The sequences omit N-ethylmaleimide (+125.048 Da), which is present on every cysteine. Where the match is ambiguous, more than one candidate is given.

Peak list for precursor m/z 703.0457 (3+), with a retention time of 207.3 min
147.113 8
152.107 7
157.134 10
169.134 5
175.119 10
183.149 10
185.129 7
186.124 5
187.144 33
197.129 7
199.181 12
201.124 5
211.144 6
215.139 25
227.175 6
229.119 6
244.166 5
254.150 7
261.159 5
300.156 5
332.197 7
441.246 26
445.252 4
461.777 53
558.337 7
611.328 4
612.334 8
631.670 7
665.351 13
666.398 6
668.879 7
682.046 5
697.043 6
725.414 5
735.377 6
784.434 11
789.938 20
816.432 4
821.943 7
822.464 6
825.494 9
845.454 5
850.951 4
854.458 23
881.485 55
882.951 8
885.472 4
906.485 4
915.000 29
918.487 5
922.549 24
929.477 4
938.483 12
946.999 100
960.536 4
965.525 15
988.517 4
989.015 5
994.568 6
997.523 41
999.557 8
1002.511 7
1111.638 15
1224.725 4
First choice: LTGQEELIRDLEM[Oxidation]FRLK
Match probability: 99%
Mods: oxidation on M13 | Formula: C92H155N25O29S | Theoretical neutral mass: 2106.1143 Da | Intensity explained: 54% | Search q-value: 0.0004 | From protein: Probable ubiquitin carboxyl-terminal hydrolase FAF (faf, P55824) | Location: 394-410 | Taxon: Drosophila melanogaster | Precursor neutral mass: 2106.115 Da | Order taken from the database: R9-L16
Peak identities: 147.11: y1 | 187.14: a2 | 197.13: b2-H2O | 199.18: LI-CO internal | 201.12: DL-CO internal | 215.14: b2 | 227.18: LI internal | 229.12: DL internal | 244.17: a3 | 254.15: b3-H2O | 612.33: y9(2+) | 631.67: y15(3+) | 665.35: y16(3+) | 668.88: y10(2+) | 697.04: precursor-H2O(3+) | 725.41: y11(2+) | 789.94: y12(2+) | 822.46: y13-CH4SO(2+) | 845.45: y13-H2O(2+) | 854.46: y13(2+) | 915.00: y15-CH4SO(2+) | 918.49: y14(2+) | 938.48: y15-NH3(2+) | 947.00: y15(2+) | 965.53: y16-CH4SO(2+) | 988.52: y16-H2O(2+) | 989.02: y16-NH3(2+) | 997.52: y16(2+)

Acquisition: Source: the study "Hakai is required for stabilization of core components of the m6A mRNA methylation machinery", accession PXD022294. The sample was taken from Drosophila melanogaster. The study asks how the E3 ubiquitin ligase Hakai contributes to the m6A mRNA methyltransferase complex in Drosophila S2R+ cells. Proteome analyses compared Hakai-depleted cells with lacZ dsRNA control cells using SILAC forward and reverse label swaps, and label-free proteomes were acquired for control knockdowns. Sample conditions: strain: S2R+; material: cells; genotype: control knockdown (lacZ dsRNA). Protein cleavage by trypsin. Measured on Q Exactive Plus (HCD).